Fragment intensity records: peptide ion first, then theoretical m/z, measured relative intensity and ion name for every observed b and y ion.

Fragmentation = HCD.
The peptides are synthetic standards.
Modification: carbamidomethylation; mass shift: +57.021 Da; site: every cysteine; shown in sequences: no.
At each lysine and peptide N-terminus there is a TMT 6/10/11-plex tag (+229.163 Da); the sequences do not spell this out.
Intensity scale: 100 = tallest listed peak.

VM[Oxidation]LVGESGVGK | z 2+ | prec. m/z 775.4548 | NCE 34
329.239	89	b1
376.276	26	y1
433.297	65	y2
476.274	26	b2
532.366	13	y3
589.387	46	y4
676.419	53	y5
688.427	32	b4
745.448	5	b5
805.462	17	y6
862.483	100	y7
874.491	12	b6
961.552	40	y8
1018.544	5	b8
1074.636	22	y9
1117.612	5	b9
1174.634	4	b10
1221.671	9	y10

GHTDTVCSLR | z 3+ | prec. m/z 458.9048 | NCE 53
175.119	59	y1
212.629	53	b2^2
263.153	11	b3^2
287.192	100	b1
288.203	16	y2
320.666	16	b4^2
371.190	2	b5^2
375.235	14	y3
424.251	57	b2
525.298	3	b3
535.266	19	y4
634.334	5	y5
640.325	10	b4
735.382	2	y6

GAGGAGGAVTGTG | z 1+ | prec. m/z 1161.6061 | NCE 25
287.192	4	b1
358.229	13	b2
415.250	8	b3
472.272	9	b4
543.309	34	b5
600.330	16	b6
657.352	17	b7
690.342	2	y9
728.389	54	b8
747.363	3	y10
804.385	6	y11
827.457	100	b9
875.422	4	y12
928.505	60	b10
985.526	21	b11
1086.574	34	b12

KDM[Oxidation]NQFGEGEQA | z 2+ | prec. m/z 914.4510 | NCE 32
218.114	31	y2
347.156	3	y3
404.178	4	y4
533.220	4	y5
587.428	24	b1
590.242	15	y6
619.834	42	b6^2
648.345	23	b7^2
702.455	61	b2
712.866	86	b8^2
737.310	15	y7
741.377	45	b9^2
805.898	100	b10^2
849.490	4	b3
869.927	73	b11^2
963.533	8	b4
1091.592	20	b5
1238.660	19	b6
1295.682	5	b7
1424.724	5	b8
1610.788	5	b10